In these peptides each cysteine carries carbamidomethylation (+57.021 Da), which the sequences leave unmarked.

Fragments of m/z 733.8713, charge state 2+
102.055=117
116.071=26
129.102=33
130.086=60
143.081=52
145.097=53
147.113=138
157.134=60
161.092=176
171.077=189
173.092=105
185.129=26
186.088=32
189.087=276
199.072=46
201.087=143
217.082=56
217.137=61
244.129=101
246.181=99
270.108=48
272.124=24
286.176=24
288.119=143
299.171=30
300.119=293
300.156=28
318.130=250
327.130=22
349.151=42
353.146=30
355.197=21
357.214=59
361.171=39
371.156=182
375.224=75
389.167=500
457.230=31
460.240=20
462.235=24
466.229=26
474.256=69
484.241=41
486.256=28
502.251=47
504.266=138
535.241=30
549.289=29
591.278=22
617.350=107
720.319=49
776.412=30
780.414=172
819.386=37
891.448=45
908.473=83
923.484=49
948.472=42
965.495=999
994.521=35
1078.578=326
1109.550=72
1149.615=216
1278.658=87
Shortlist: {"TSEAIGQYLEEVK": "99%"}
Chemical formula: C64H103N15O24
Monoisotopic mass: 1465.7300 Da
Precursor mass error: -1.4 ppm
Cleavages seen: 11 of 12
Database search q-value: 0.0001
Species: Synechocystis sp.
Order not fixed by the main ion series: T1-S2
Fragment annotation:
102.055=117 "immonium E"
116.071=26 "?"
129.102=33 "y(1)-H2O"
130.086=60 "y(1)-NH3"
143.081=52 "?"
145.097=53 "?"
147.113=138 "y(1)"
157.134=60 "int. AI-CO"
161.092=176 "a(2)"
171.077=189 "b(2)-H2O"
173.092=105 "?"
185.129=26 "int. AI"
186.088=32 "int. GQ"
189.087=276 "b(2)"
199.072=46 "int. SE-H2O"
201.087=143 "int. EA"
217.082=56 "int. SE"
217.137=61 "?"
244.129=101 "?"
246.181=99 "y(2)"
270.108=48 "int. SEA-H2O"
272.124=24 "?"
286.176=24 "?"
288.119=143 "int. SEA"
299.171=30 "int. IGQ"
300.119=293 "b(3)-H2O"
300.156=28 "?"
318.130=250 "b(3)"
327.130=22 "?"
349.151=42 "int. GQY"
353.146=30 "?"
355.197=21 "?"
357.214=59 "y(3)-H2O"
361.171=39 "a(4)"
371.156=182 "b(4)-H2O"
375.224=75 "y(3)"
389.167=500 "b(4)"
457.230=31 "?"
460.240=20 "?"
462.235=24 "int. IGQY"
466.229=26 "?"
474.256=69 "a(5)"
484.241=41 "b(5)-H2O"
486.256=28 "y(4)-H2O"
502.251=47 "b(5)"
504.266=138 "y(4)"
535.241=30 "int. YLEE"
549.289=29 "?"
591.278=22 "?"
617.350=107 "y(5)"
720.319=49 "?"
776.412=30 "?"
780.414=172 "y(6)"
819.386=37 "?"
891.448=45 "y(7)-NH3"
908.473=83 "y(7)"
923.484=49 "?"
948.472=42 "y(8)-NH3"
965.495=999 "y(8)"
994.521=35 "?"
1078.578=326 "y(9)"
1109.550=72 "?"
1149.615=216 "y(10)"
1278.658=87 "y(11)"
Probable co-eluting peptide: TAALDAFQVSDTVK, 2+, precursor 733.38. Ions: b(2) 173.092, b(3) 244.129, y(5) 549.289, y(7) 776.412, y(8) 923.484, y(9) 994.521, y(10) 1109.550

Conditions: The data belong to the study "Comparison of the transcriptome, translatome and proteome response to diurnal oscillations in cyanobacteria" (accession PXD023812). The specimen is from Synechocystis sp. PCC 6803 substr. GT-I. Conditions of this sample: strain: PCC 6803 substrain GT-I; material: cells; medium: BG-11; setting: turbidostat photobioreactor, artificial day-night light regime, 7% CO2. For digestion, trypsin was used. Instrument: Q Exactive HF; fragmentation: HCD.